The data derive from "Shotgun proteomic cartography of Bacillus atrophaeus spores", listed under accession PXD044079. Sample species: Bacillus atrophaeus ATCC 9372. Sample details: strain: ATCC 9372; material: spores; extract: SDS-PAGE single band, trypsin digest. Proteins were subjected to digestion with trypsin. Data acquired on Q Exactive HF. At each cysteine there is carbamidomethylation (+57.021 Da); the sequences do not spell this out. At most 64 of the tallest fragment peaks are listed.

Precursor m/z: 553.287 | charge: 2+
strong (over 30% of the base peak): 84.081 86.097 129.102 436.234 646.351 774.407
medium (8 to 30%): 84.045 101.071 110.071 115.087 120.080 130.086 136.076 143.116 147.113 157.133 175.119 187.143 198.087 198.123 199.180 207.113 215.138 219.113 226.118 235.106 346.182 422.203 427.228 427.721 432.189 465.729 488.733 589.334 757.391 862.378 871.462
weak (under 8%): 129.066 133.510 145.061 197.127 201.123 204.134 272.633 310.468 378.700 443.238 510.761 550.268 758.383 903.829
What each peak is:
mz,ion
84.045,Imm-E-H2O
86.097,Imm-L/I
101.071,Imm-Q
120.080,Imm-F
175.119,y(1)
187.143,int. TL-CO
197.127,int. TL-H2O
198.123,int. PQ-CO
207.113,a(2)
215.138,int. TL
226.118,int. PQ
235.106,b(2)
378.700,y(7)-H2O²⁺
427.228,y(8)-H2O²⁺
427.721,y(8)-NH3²⁺
436.234,y(8)²⁺
589.334,y(5)
646.351,y(6)
774.407,y(7)
871.462,y(8)
Top hit: FSPQGTLAER
ID confidence: firm, 99%
Modified residues: none
Explained intensity: 59%
Bonds covered: 5 of 9
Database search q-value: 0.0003
Protein match: Acetate CoA-transferase, subunit A (BATR1942_08585, A0ABN3ZAF4)
Measured neutral mass: 1104.559 Da
Order not shown by the fragments: F1-S2, T6-E9